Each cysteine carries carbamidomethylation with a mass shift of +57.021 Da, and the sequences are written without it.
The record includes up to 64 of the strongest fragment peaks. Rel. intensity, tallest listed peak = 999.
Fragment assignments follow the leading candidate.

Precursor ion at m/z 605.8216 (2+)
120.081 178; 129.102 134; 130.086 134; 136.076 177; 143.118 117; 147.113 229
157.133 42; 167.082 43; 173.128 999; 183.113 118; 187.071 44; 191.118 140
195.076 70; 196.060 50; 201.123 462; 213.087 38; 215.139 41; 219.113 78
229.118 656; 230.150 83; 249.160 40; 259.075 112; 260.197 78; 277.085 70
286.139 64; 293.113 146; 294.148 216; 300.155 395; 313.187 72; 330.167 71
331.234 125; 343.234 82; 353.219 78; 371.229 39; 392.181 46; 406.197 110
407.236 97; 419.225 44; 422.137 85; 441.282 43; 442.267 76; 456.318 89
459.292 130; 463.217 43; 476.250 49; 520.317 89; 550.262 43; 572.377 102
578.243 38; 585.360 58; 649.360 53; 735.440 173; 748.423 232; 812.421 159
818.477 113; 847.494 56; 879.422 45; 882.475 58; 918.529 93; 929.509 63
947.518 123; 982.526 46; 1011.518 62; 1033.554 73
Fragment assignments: y1+ at 147.113, y2+ at 294.148, y3+ at 407.236, y4+ at 520.317, y5+ at 649.360, y6+ at 812.421, y8+ at 982.526, b2+ at 229.118, b3+ at 300.155, y1-H2O+ at 129.102, y1-NH3+ at 130.086, y2-CH4SO+ at 230.150, y3-CH4SO+ at 343.234, y4-CH4SO+ at 456.318, y5-CH4SO+ at 585.360, y6-CH4SO+ at 748.423, y7-CH4SO+ at 847.494, y8-CH4SO+ at 918.529, y9-CH4SO+ at 1033.554, a2+ at 201.123, int. DAV at 286.139, int. VYE at 392.181, int. YEL at 406.197, int. AVYE at 463.217, imm(Y) at 136.076
Proposed sequence: IDAVYELLM[Oxidation]K
Assignment confidence: high, 99%
Other possibilities: none
Share of listed intensity explained: 49%
Precursor neutral mass: 1209.629 Da

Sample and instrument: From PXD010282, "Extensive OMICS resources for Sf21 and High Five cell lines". Species in the dataset: Spodoptera frugiperda and Trichoplusia ni. Sample conditions: strain: Sf21; material: cells; extract: tryptic peptides, high pH reversed-phase prefractionated; method: MaxQuant Andromeda peak list, HCD FTMS. The proteins had been digested by trypsin. Fragment peaks have been charge-reduced to 1+ wherever their charge could be determined.